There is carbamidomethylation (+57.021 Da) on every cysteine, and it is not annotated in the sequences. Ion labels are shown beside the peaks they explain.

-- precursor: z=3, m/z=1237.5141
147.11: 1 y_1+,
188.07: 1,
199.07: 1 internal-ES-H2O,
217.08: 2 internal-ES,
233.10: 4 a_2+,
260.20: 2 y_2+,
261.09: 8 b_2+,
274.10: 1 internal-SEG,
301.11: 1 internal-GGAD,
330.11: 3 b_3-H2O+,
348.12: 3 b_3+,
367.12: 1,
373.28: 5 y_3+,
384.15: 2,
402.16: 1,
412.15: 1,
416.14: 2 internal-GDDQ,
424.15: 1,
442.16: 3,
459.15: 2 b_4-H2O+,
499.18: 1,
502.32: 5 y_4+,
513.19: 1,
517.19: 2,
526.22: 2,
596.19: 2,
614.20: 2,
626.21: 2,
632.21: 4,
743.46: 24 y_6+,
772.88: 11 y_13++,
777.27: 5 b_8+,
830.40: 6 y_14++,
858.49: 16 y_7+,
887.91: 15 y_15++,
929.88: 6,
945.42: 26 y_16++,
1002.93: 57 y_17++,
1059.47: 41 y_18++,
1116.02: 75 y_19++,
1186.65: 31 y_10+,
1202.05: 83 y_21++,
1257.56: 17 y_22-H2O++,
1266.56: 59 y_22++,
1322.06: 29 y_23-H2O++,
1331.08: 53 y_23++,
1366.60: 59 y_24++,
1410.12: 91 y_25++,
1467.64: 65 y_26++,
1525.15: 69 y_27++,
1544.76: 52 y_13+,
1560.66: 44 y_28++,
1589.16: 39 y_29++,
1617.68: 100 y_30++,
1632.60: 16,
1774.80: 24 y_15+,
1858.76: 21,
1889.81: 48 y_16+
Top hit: MESEGGADDSAEEGDLLDDDDNEDRGDDQLELIK - near certain
Chemical formula: C146H228N40O71S; Theoretical neutral mass: 3709.5181 Da; Intensity explained: 94%; Cleavages seen: 26 of 33; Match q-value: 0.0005; Taxon: Homo sapiens; Measured neutral mass: 3709.520 Da; Residues the ladder does not order: M1-E2, G14-D15, N22-D24, R25-D27, Q29-L30

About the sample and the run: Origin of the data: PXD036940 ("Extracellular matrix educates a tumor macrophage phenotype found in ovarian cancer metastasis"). Species sampled: Homo sapiens. Sample conditions: clinical group: ovarian cancer metastasis; extract: ECM enrichment, urea solubilization, trypsin digest. The protease here was trypsin. Instrument: Q Exactive.